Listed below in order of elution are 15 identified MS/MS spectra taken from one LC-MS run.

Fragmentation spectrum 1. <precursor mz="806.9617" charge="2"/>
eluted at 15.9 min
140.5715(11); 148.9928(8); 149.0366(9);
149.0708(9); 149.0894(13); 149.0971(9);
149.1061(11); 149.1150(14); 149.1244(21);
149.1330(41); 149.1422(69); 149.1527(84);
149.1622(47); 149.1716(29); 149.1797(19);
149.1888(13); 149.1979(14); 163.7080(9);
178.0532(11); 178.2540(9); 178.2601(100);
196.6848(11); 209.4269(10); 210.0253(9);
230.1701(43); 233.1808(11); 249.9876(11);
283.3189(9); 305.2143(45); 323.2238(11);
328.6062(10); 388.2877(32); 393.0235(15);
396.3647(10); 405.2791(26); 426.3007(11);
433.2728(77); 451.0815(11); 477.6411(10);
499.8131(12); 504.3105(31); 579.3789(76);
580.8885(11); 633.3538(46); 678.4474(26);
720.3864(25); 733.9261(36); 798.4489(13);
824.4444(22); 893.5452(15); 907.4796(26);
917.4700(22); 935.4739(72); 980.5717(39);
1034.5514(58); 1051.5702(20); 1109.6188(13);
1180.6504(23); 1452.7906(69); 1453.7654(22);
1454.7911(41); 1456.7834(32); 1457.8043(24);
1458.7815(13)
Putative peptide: [TMTpro]-QAESSQVK[TMTpro]Q (confidence 0.99)
Peaks accounted for:
intact tag	305.21
a1+	405.28
b1+	433.27
b2+	504.31
y2+	579.38
b3+	633.35
y3+	678.45
b4+	720.39
b8++	733.93
p-NH3++	798.45
y5+	893.55
a6+	907.48
b6-H2O+	917.47
b6+	935.47
y6+	980.57
b7+	1034.55
y7+	1109.62
y8+	1180.65

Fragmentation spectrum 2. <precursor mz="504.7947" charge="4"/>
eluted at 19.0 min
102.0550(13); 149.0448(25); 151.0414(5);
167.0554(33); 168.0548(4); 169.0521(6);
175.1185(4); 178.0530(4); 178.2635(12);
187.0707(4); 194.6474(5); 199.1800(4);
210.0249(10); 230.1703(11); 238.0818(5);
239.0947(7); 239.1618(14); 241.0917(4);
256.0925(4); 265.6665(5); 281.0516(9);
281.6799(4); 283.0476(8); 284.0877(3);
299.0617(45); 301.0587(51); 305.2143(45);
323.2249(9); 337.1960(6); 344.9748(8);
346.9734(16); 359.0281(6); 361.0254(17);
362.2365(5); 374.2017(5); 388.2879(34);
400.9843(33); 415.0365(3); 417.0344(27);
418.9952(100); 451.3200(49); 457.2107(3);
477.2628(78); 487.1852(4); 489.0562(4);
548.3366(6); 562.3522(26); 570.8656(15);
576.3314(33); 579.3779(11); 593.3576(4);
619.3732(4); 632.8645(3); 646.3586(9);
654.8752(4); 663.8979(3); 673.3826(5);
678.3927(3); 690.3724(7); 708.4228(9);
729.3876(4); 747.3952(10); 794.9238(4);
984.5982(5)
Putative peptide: [TMTpro]-GDVNGEK[TMTpro]EQK[TMTpro] (confidence 0.99)
Peaks accounted for:
E immonium	102.06
y2-NH3++	281.68
intact tag	305.21
b1+	362.24
y1+	451.32
b2+	477.26
a3+	548.34
y2-NH3+	562.35
y4++	570.87
b3+	576.33
y2+	579.38
int(GEK[TMTpro])	619.37
b7-NH3++	646.36
b7++	654.88
y6++	663.90
b4+	690.37
y3+	708.42
b5-H2O+	729.39
b5+	747.40

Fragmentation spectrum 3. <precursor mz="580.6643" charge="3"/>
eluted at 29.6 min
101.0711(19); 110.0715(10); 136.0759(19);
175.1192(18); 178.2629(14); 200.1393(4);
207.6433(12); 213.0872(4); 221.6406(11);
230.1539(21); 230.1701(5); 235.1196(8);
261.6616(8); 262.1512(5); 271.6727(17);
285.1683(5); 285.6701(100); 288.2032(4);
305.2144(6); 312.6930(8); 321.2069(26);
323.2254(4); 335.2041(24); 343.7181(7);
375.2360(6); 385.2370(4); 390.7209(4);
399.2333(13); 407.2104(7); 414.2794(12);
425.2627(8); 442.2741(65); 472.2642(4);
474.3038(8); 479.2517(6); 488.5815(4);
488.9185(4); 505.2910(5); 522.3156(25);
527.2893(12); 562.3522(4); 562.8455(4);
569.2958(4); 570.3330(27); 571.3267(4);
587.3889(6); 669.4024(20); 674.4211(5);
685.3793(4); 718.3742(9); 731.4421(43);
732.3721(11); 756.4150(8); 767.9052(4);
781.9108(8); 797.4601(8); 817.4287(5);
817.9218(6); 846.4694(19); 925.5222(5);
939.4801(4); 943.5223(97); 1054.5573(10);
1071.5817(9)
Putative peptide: [TMTpro]-HQVQPDGSLVISR (confidence 0.99)
Peaks accounted for:
Q immonium	101.07
H immonium	110.07
y1+	175.12
int(PD)	213.09
b1++	221.64
y2+	262.15
b2++	285.67
intact tag	305.21
b3++	335.20
y3+	375.24
b4-NH3++	390.72
b4++	399.23
a1+	414.28
b1+	442.27
y9++	472.26
y4+	474.30
y10-H2O++	527.29
int(PDGSLV)	569.30
b2+	570.33
y5+	587.39
b3+	669.40
y6+	674.42
y7+	731.44
b4+	797.46
y8+	846.47
y9+	943.52
y10-NH3+	1054.56
y10+	1071.58
Looks chimeric with: [TMTpro]-HEEHERPPFVAYPHLR, 4+, precursor 580.31. Ions: y2+ 288.20, y3+ 425.26, y4+ 522.32, y5+ 685.38, y6+ 756.42

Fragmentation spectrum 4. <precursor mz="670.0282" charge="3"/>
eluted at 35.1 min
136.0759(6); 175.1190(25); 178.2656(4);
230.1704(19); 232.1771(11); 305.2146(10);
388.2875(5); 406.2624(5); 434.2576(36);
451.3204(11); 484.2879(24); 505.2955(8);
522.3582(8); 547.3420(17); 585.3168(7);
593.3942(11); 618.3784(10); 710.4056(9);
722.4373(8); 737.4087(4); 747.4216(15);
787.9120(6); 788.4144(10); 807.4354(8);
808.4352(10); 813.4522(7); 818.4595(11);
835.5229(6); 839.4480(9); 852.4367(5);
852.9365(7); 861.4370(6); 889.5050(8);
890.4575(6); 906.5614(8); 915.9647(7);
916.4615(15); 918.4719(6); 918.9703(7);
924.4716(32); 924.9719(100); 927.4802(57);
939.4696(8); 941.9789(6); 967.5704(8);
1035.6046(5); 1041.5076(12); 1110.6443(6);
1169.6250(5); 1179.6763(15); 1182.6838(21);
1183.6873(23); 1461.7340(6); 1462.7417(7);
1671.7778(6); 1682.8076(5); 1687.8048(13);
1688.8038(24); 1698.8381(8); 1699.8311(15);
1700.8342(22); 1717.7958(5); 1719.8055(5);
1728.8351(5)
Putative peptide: [TMTpro]-EIYESDK[TMTpro]C[Carbamidomethyl]SIR (confidence 0.99)
Peaks accounted for:
Y immonium	136.08
y1+	175.12
intact tag	305.21
a1+	406.26
b1+	434.26
y5++	484.29
b2+	547.34
y7++	585.32
b3+	710.41
b7++	737.41
y10++	787.91
y10++ isotope	788.41
b4+	839.45
y5+	967.57
b6+	1041.51
y7+	1169.63
y9+	1461.73
y9+ isotope	1462.74

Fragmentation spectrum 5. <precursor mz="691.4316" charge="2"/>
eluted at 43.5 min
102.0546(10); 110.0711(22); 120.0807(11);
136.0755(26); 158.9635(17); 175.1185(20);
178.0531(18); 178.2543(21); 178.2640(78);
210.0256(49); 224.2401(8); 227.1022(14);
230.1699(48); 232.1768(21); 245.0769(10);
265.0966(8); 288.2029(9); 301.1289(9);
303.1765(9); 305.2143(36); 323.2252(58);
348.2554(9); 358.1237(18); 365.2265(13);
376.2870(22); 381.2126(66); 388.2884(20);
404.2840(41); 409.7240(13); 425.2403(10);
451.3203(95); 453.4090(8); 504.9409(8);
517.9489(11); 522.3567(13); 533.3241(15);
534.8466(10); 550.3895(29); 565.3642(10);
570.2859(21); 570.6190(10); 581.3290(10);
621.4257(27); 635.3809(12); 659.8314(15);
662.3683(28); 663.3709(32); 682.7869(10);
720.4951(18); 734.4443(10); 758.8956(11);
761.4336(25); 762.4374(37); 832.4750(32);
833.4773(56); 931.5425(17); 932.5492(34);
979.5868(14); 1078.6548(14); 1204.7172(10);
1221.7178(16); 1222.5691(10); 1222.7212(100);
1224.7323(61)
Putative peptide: [TMTpro]-VEEVAVK[TMTpro] (confidence 0.98)
Peaks accounted for:
E immonium	102.05
intact tag	305.21
a1+	376.29
b1+	404.28
y1+	451.32
b2+	533.32
y2+	550.39
y3+	621.43
b3+	662.37
y4+	720.50
b4+	761.43
b5+	832.48
b6+	931.54

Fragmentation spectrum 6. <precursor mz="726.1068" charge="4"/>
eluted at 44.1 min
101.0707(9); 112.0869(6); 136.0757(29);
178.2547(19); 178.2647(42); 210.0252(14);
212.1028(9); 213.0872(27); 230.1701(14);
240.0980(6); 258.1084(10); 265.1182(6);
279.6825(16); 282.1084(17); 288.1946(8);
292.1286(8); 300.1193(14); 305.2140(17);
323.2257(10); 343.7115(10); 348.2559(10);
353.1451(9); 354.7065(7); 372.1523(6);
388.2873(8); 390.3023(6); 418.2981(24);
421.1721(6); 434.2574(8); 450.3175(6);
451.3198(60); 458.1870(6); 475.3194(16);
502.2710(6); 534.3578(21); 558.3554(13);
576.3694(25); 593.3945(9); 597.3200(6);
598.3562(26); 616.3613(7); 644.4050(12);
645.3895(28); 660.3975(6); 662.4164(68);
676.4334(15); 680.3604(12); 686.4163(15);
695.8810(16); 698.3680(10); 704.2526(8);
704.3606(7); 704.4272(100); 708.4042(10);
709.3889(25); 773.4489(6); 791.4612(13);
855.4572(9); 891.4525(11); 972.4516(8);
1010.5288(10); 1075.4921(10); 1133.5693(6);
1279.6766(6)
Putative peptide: [TMTpro]-LGTQPDSASSTYQENYEQM[Oxidation]K[TMTpro] (confidence 0.90)
Peaks accounted for:
Q immonium	101.07
Y immonium	136.08
int(PDS-H2O)	282.11
int(PDS)	300.12
intact tag	305.21
int(QEN)	372.15
a1+	390.30
b1+	418.30
int(YQE)	421.17
y1+	451.32
int(PDSAS)	458.19
b2+	475.32
y2-CH4SO+	534.36
b3-H2O+	558.36
b3+	576.37
y2+	598.36
y3-CH4SO+	662.42
a4+	676.43
b4-H2O+	686.42
b4+	704.43
y3-H2O+	708.40
y3-NH3+	709.39
y4-CH4SO+	791.46
y4+	855.46

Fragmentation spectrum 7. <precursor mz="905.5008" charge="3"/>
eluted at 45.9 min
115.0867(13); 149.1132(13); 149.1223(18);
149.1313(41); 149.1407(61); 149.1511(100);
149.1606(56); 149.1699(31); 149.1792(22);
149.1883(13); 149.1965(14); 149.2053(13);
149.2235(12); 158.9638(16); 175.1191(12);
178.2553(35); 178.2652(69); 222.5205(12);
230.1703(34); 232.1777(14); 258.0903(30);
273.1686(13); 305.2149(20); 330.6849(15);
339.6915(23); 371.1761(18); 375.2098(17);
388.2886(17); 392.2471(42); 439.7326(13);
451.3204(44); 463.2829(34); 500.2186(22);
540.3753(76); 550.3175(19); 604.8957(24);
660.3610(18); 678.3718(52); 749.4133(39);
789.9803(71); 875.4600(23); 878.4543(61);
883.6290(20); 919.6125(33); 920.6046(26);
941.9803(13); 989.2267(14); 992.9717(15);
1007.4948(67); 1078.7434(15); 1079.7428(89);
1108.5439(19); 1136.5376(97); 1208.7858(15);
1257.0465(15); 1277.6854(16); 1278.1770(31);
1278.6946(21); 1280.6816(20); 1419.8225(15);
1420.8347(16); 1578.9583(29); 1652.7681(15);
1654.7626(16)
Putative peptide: [TMTpro]-SASQAEEEPC[Carbamidomethyl]LEPVK[TMTpro]K[TMTpro] (confidence 0.99)
Peaks accounted for:
int(PC[Carbamidomethyl])	258.09
intact tag	305.21
int(PC[Carbamidomethyl]L)	371.18
b1+	392.25
y1+	451.32
b2+	463.28
int(EPC[Carbamidomethyl]L)	500.22
y4++	540.38
b3+	550.32
y5++	604.90
b4-H2O+	660.36
b4+	678.37
b5+	749.41
y8++	789.98
b6+	878.45
y2+	883.63
b7+	1007.49
y4+	1079.74
a8+	1108.54
b8+	1136.54
y5+	1208.79
y8+	1578.96

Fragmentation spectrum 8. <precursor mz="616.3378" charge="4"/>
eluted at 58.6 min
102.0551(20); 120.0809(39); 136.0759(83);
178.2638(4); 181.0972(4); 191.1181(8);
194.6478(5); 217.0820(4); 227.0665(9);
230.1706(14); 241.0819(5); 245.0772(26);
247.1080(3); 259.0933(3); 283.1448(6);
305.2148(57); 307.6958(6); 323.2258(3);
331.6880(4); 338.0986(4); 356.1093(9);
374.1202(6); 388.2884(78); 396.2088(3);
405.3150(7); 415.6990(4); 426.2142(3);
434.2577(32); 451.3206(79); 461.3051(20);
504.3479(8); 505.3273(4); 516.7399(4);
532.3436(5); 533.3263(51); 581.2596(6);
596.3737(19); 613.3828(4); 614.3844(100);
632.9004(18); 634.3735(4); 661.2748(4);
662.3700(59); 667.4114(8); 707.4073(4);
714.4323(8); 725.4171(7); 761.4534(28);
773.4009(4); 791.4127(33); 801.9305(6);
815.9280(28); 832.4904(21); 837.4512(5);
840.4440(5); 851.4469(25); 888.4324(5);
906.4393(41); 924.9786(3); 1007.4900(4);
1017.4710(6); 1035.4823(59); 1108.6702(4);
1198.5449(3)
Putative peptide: [TMTpro]-EVEEDEYK[TMTpro]AFYK[TMTpro] (confidence 0.99)
Peaks accounted for:
E immonium	102.06
F immonium	120.08
Y immonium	136.08
int(ED-CO)	217.08
int(ED-H2O)	227.07
int(EE-H2O)	241.08
int(ED)	245.08
int(EE)	259.09
intact tag	305.21
y2++	307.70
int(EED-H2O)	356.11
int(EED)	374.12
b1+	434.26
y1+	451.32
int(K[TMTpro]A)	504.35
a2+	505.33
b2+	533.33
y2-H2O+	596.37
y2+	614.38
y5++	632.90
a3+	634.37
b3+	662.37
int(YK[TMTpro]A)	667.41
int(EYK[TMTpro]-H2O)	707.41
y6++	714.43
int(EYK[TMTpro])	725.42
y3+	761.45
b4-H2O+	773.40
b4+	791.41
b8++	815.93
y4+	832.49
int(DEYK[TMTpro])	840.44
b9++	851.45
b5-H2O+	888.43
b5+	906.44
b10++	924.98
a6+	1007.49
b6-H2O+	1017.47
b6+	1035.48
b7+	1198.54

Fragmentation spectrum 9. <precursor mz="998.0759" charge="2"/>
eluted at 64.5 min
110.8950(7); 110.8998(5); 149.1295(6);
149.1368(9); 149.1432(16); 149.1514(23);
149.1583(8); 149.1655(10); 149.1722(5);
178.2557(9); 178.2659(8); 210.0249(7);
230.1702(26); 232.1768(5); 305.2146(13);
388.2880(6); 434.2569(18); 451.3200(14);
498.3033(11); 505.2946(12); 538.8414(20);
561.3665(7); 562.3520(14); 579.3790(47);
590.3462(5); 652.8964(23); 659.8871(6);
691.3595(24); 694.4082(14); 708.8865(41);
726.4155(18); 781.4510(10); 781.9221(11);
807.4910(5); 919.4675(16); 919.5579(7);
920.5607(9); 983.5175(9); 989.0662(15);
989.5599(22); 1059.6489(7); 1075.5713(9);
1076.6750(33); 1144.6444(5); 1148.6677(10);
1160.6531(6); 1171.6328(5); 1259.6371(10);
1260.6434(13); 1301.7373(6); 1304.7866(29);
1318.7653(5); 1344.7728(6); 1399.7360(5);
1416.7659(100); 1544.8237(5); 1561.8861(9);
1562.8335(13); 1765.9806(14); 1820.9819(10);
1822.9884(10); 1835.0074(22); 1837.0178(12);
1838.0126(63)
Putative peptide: [TMTpro]-EAADLDRLIDQK[TMTpro] (confidence 0.99)
Peaks accounted for:
intact tag	305.21
b1+	434.26
y1+	451.32
int(LDRL)	498.30
b2+	505.29
y6++	538.84
y2-H2O+	561.37
y2-NH3+	562.35
y2+	579.38
y8++	652.90
b4+	691.36
y3+	694.41
b10++	708.89
y11++	781.45
y4+	807.49
b6+	919.47
p-H2O++	989.07
p-NH3++	989.56
y6-NH3+	1059.65
b7+	1075.57
y6+	1076.68
b8-NH3+	1171.63
b9+	1301.74
y8+	1304.79
b10-NH3+	1399.74
b10+	1416.77
b11+	1544.82
y11+	1561.89

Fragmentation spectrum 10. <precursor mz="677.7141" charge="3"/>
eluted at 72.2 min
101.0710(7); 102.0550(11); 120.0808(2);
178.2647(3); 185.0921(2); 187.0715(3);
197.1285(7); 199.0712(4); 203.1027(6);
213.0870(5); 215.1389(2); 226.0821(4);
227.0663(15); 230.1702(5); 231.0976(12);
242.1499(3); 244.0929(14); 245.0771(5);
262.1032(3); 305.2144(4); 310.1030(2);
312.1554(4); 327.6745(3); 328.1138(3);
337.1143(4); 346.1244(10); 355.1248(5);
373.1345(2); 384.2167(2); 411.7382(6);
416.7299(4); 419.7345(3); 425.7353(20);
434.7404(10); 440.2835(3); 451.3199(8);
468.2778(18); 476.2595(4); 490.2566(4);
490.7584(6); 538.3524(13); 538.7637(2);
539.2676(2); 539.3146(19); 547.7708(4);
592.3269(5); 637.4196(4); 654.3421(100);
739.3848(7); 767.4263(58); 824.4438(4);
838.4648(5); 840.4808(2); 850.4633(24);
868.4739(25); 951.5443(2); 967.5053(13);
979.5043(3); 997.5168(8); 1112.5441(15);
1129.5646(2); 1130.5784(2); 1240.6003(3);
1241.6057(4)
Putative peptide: [TMTpro]-ATDFVEIGEQVSK[TMTpro] (confidence 0.90)
Peaks accounted for:
Q immonium	101.07
E immonium	102.06
F immonium	120.08
intact tag	305.21
y1+	451.32
y2+	538.35
b3+	592.33
y3+	637.42
b5+	838.46
y6+	951.54
b6+	967.51

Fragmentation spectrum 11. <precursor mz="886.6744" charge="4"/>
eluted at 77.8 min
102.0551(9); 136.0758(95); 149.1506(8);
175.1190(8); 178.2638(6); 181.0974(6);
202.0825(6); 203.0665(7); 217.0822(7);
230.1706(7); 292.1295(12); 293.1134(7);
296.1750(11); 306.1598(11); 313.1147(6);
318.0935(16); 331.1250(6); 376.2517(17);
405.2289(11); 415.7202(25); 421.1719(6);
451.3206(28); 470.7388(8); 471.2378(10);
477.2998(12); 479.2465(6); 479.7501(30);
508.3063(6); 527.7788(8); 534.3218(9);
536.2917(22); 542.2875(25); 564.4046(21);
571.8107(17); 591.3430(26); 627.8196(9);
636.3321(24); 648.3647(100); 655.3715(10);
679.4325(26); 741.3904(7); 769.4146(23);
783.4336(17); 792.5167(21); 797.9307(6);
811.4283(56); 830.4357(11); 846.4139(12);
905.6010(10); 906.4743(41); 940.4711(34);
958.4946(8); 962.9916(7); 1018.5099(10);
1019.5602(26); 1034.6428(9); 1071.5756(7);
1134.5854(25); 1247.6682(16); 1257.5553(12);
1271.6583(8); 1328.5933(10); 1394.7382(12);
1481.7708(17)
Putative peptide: [TMTpro]-ATGGGYESDDAYQNSELSFLDIHNIHVMR (confidence 0.99)
Peaks accounted for:
E immonium	102.06
Y immonium	136.08
y1+	175.12
int(NS)	202.08
int(SD)	203.07
int(ES)	217.08
int(YQ)	292.13
int(YE)	293.11
y2+	306.16
int(NSE-H2O)	313.11
int(SDD)	318.09
int(NSE)	331.13
b1+	376.25
y3+	405.23
b2+	477.30
b3+	534.32
y4+	542.29
b4+	591.34
b5+	648.36
y5+	655.37
y12++	741.39
y6+	769.41
a6+	783.43
y13++	797.93
b6+	811.43
y7+	906.47
b7+	940.47
y16++	962.99
y17-NH3++	1018.51
y8+	1019.56
y9+	1134.59
y10+	1247.67
b10+	1257.56
b11+	1328.59
y11+	1394.74
y12+	1481.77

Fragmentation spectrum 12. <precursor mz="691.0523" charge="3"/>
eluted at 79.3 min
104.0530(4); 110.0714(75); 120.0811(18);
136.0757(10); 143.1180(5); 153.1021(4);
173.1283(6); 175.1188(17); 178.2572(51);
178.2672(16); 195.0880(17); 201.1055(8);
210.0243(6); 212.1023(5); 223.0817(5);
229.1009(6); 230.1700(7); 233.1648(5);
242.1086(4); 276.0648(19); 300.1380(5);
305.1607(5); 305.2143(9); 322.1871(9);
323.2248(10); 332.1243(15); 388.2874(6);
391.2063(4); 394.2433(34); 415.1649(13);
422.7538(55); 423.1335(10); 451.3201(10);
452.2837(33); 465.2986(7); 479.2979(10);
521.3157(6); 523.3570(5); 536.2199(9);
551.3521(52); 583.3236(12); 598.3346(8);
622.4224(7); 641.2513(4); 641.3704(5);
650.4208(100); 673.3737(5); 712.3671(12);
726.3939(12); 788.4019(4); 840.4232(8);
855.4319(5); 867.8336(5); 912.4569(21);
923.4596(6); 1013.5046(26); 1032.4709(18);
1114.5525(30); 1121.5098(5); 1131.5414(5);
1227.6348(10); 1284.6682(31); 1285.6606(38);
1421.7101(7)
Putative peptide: [TMTpro]-FVVHGLTTGEQYIFR (confidence 0.99)
Peaks accounted for:
H immonium	110.07
F immonium	120.08
Y immonium	136.08
y1+	175.12
int(HG)	195.09
y2-NH3+	305.16
intact tag	305.21
y2+	322.19
b4++	394.24
b5++	422.75
b1+	452.28
b6++	479.30
a2+	523.36
b2+	551.35
y4+	598.33
a3+	622.42
b3+	650.42
b10++	673.37
y5+	726.39
y6+	855.43
y7+	912.46
y8+	1013.50
y9+	1114.55
y10+	1227.63
y11+	1284.67
y11+ isotope	1285.66
y12+	1421.71

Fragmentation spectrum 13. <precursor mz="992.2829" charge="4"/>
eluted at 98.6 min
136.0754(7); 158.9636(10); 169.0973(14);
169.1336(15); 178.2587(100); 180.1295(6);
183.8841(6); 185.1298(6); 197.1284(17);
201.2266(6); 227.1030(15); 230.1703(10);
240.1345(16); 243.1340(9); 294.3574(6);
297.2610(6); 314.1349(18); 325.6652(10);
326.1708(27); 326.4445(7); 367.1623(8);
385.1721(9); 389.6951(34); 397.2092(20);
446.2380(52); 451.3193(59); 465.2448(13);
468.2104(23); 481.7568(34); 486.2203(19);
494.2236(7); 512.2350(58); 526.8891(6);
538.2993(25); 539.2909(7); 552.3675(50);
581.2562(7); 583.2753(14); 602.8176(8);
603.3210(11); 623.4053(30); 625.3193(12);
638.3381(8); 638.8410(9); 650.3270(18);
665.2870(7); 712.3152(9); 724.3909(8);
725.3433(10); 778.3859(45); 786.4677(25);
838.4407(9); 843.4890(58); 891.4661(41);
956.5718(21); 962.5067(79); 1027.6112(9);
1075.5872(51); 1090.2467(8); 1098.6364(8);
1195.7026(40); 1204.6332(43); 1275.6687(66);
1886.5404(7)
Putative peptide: [TMTpro]-C[Carbamidomethyl]GQQLAIEAPVEADLVSTVPESATPAALGYATK[TMTpro] (confidence 0.99)
Peaks accounted for:
Y immonium	136.08
int(AP)	169.10
int(PV-CO)	169.13
int(LA)	185.13
int(PV)	197.13
int(PE)	227.10
int(PAA)	240.13
int(IE)	243.13
int(PES)	314.13
int(PVE)	326.17
int(PESA)	385.17
int(EAPV)	397.21
y1+	451.32
b1+	465.24
int(PESAT)	486.22
int(PVEAD)	512.24
y2+	552.37
int(PESATP)	583.28
y3+	623.41
int(PVEADL)	625.32
b3+	650.33
b4+	778.39
y4+	786.47
y5+	843.49
b5+	891.47
y6+	956.57
b6+	962.51
y7+	1027.61
b7+	1075.59
y9+	1195.70
b8+	1204.63
b9+	1275.67

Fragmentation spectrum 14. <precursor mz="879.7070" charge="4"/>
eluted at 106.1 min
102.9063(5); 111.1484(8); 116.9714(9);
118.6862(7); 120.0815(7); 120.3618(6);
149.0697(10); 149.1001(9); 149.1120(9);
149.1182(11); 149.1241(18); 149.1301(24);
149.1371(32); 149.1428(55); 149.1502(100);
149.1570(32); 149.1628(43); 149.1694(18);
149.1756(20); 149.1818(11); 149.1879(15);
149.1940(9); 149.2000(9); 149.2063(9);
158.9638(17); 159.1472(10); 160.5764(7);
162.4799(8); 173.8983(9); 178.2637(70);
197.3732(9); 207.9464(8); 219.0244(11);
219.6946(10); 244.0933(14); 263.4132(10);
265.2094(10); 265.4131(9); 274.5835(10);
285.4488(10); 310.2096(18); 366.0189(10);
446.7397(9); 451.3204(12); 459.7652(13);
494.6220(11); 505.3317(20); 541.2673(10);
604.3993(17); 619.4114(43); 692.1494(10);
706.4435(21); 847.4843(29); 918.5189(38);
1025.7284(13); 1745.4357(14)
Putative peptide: [TMTpro]-SLVQDAPLSDC[Carbamidomethyl]TETIEGLAEQTFSPAK[TMTpro] (confidence 0.90)
Peaks accounted for:
F immonium	120.08
y3++	310.21
y1+	451.32
b2+	505.33
b3+	604.40
y3+	619.41
y4+	706.44
b5+	847.48
b6+	918.52

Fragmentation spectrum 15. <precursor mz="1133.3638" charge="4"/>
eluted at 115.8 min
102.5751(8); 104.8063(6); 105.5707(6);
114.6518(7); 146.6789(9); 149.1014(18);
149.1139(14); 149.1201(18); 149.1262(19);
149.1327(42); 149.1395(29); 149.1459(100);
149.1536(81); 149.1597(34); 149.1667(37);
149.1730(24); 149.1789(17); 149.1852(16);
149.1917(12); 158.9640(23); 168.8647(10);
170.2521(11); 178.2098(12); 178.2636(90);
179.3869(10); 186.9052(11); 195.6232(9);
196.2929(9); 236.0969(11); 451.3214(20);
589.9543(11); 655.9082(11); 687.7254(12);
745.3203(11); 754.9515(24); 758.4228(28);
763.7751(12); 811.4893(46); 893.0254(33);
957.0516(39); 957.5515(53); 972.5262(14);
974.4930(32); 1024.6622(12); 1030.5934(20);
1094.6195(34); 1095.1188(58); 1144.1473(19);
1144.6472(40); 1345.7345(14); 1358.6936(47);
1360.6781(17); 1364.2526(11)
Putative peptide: [TMTpro]-ISNLK[TMTpro]ENTLYQFQVSAMNIAGLGAPSTVSEC[Carbamidomethyl]FK[TMTpro] (confidence 0.90)
Peaks accounted for:
y1+	451.32
b8++	754.95
y3+	758.42
b9++	811.49
b10++	893.03
b11++	957.05
b11++ isotope	957.55
y5+	974.49
b12++	1030.59
b13++	1094.62
b13++ isotope	1095.12
b14++	1144.15
b14++ isotope	1144.65
b18++	1345.73
y9+	1358.69

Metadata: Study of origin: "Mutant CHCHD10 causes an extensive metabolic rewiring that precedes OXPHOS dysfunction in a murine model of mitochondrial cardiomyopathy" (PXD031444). Sample: Mus musculus. Proteolysis: trypsin. Instrument: Orbitrap Fusion Lumos, HCD.